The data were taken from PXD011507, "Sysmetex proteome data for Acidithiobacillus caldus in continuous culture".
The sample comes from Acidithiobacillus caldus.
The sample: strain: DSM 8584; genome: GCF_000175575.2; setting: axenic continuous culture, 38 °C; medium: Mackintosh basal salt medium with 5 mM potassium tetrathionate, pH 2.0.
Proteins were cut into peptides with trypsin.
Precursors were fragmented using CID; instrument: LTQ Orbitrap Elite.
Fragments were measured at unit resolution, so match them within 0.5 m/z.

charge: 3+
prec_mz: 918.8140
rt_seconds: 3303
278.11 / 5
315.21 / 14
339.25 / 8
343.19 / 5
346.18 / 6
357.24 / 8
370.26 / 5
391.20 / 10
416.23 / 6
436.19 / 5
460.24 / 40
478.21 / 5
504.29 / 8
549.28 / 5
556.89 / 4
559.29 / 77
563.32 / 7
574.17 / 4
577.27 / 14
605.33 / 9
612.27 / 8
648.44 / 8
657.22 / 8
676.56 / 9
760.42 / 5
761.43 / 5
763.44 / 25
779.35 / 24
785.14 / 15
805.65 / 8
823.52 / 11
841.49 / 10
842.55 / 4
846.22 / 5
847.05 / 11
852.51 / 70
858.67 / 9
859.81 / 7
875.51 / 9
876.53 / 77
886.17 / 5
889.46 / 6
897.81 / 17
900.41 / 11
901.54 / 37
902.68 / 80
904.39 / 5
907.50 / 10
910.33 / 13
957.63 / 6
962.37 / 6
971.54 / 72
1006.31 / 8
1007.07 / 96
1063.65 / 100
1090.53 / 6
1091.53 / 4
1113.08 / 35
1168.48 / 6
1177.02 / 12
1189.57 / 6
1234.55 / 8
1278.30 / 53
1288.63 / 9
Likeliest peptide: TVSDQVIAHSQYLAERDALTGLPNR
Confidence in the match: strong, 90%
Mods: none
Molecular formula: C118H192N36O40
Share of listed intensity explained: 23%
Bonds covered: 9 of 24
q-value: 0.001
Order not fixed by the main ion series: T1-V2, V6-I7, A8-H9, S10-E15, A18-R25
Annotation: 556.89 is y10^2 | 612.27 is b6-18 | 657.22 is y6 or y12^2 | 823.52 is y8-18 or y22^3 | 841.49 is y8 | 842.55 is y8 iso1 | 852.51 is y23^3 | 900.41 is b16^2 | 902.68 is y16^2 | 957.63 is b17^2 | 1006.31 is y18^2 | 1113.08 is y20^2 | 1177.02 is y21^2 | 1234.55 is y22^2